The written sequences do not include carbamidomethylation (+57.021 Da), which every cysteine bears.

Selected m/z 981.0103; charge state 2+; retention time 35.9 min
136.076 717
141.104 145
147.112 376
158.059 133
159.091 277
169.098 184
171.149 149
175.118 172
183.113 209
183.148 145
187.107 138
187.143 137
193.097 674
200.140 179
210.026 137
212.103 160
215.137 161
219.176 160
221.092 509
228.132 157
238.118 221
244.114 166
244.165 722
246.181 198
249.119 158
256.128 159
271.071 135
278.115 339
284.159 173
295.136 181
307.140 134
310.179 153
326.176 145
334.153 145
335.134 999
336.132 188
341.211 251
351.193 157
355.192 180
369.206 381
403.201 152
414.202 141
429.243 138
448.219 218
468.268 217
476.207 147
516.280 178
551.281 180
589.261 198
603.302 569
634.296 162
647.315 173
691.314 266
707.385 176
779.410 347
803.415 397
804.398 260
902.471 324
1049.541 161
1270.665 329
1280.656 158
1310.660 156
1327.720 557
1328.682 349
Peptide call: no peptide assigned

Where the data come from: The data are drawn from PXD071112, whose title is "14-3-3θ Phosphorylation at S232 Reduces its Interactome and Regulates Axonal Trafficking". The analysed material came from Mus musculus. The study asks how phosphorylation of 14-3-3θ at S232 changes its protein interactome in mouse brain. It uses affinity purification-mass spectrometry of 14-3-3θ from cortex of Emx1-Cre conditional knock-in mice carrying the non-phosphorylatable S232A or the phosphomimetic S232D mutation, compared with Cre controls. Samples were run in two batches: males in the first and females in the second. Sample conditions: material: cerebral cortex; genotype: Cre control; sex: male; time: 3 months of age; extract: anti-14-3-3θ immunoprecipitation. Proteins were cut into peptides with trypsin. Instrument and fragmentation method: LTQ Orbitrap Velos, HCD.